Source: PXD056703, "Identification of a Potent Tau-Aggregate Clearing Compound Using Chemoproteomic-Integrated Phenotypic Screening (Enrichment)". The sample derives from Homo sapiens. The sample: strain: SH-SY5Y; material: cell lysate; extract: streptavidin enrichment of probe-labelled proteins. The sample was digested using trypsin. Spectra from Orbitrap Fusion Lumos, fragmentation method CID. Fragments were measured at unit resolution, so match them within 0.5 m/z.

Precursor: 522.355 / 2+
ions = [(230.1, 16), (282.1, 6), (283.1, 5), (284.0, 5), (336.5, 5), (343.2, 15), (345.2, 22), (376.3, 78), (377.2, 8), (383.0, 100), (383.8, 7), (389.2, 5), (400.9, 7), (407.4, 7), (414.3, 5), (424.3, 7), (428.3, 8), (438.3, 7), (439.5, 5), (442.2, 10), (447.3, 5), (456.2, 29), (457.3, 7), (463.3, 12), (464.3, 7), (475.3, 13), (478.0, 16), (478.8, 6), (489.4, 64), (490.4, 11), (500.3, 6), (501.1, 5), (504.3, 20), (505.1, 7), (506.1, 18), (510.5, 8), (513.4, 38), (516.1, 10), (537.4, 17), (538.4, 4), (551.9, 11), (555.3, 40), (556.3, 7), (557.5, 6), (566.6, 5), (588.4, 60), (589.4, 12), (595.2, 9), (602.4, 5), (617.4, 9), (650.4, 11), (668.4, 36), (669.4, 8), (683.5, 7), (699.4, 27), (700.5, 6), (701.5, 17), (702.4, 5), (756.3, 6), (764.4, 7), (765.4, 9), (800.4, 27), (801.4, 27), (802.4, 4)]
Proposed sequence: LSAAIVLK(+229.16) (prob. 95%)
Calculated monoisotopic mass: 1042.6953 Da | Explained intensity: 49% | Bond coverage: 4 of 7 | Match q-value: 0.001 | Protein: Nuclear pore complex protein Nup133 (NUP133, Q8WUM0) | Order not fixed by the main ion series: L1-A4
Annotation:
m/z 376.3: y1
m/z 489.4: y2
m/z 588.4: y3
m/z 555.3: b6
m/z 513.4: precursor-H2O^2
m/z 668.4: b7
m/z 456.2: b5
m/z 701.5: y4
m/z 537.4: b6-H2O
m/z 343.2: b4
m/z 589.4: y3+i
m/z 490.4: y2+i
m/z 650.4: b7-H2O
m/z 377.2: y1+i
m/z 428.3: a5
m/z 669.4: b7+i
m/z 438.3: b5-H2O
m/z 556.3: b6+i
m/z 683.5: y4-H2O
m/z 457.3: b5+i
m/z 702.4: y4+i
m/z 538.4: b6-H2O+i